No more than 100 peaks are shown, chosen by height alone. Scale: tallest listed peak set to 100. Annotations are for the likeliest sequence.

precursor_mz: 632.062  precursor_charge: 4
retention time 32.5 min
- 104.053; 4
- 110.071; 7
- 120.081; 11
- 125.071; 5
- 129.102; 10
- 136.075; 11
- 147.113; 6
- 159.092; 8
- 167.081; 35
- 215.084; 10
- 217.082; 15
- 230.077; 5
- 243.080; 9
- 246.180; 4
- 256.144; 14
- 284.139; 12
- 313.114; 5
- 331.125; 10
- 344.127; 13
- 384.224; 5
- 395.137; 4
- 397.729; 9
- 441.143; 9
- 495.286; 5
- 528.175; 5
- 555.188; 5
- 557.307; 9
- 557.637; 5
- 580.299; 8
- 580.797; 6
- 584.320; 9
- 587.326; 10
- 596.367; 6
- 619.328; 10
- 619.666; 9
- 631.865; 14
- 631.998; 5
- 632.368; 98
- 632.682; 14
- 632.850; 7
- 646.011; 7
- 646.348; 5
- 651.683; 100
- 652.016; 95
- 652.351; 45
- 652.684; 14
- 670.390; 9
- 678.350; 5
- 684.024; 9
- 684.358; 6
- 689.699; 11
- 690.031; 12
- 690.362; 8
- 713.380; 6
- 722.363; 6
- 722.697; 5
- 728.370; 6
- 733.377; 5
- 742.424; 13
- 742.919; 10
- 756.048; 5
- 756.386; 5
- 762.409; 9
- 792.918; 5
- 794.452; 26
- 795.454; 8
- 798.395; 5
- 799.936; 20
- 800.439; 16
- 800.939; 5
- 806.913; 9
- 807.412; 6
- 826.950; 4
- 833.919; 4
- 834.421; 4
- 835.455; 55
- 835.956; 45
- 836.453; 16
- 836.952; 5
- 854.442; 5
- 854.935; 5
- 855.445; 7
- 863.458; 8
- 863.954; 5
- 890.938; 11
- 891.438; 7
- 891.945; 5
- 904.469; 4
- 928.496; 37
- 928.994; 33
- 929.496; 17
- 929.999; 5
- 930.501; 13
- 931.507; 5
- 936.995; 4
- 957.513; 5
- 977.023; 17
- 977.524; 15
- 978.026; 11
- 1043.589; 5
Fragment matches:
y1 +K: 147.11
y2 +V: 246.18
y5 +NSH: 584.32
y7 +PI: 794.45
y7²⁺: 397.73
y8 +Y: 957.51
y12²⁺: 742.42
y12³⁺: 495.29
y13²⁺ +D: 799.94
y14²⁺ +A: 835.46
y14³⁺: 557.31
y15²⁺ +W: 928.50
y15³⁺: 619.33
y16²⁺ +P: 977.02
y16³⁺: 651.68
y17³⁺ +N: 689.70
b2 +[Gln->pyro-Glu]-QM: 243.08
b3 +T: 344.13
y1-H2O: 129.10
b4-H2O: 441.14
b5-H2O: 555.19
a2: 215.08
TD internal: 217.08
DN internal: 230.08
PW-CO internal: 256.14
PW internal: 284.14
TDN-H2O internal: 313.11
TDN internal: 331.13
imm(M): 104.05
imm(H): 110.07
imm(Y): 136.08
imm(W): 159.09
y14³⁺+i: 557.64
y15³⁺+i: 619.67
y16³⁺+i: 652.02
y16³⁺+2i: 652.35
y16³⁺+3i: 652.68
y17³⁺+i: 690.03
y17³⁺+2i: 690.36
y7+i: 795.45
y13²⁺+i: 800.44
y13²⁺+2i: 800.94
y14²⁺+i: 835.96
y14²⁺+2i: 836.45
y14²⁺+3i: 836.95
y15²⁺+i: 928.99
y15²⁺+2i: 929.50
y15²⁺+3i: 930.00
y16²⁺+i: 977.52
y16²⁺+2i: 978.03
Proposed sequence: [Gln->pyro-Glu]-QMTDNPWADIERKYPINSHVK
Confidence in the match: almost certain
Molecular formula: C112H169N31O34S; Calculated monoisotopic mass: 2524.2169 Da; Explained intensity: 65%; Protein match: 30S ribosomal protein S1 (Amuc_0247, B2UME1); Position in protein: 255-275; Measured neutral mass: 2524.219 Da; Order taken from the database: Q1-M2, I10-K13, P15-I16, N17-H19

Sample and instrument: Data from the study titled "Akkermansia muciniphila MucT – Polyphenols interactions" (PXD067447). Material from Akkermansia muciniphila ATCC BAA-835 was analysed. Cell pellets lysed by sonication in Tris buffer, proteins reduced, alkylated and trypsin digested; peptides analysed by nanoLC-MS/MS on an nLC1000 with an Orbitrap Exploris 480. Sample details: strain: MucT (ATCC BAA-835); material: cells; medium: basal medium; treatment: vehicle control; time: 21 h. The protein sample was treated with trypsin for digestion. Instrument and fragmentation method: Orbitrap Exploris 480, HCD.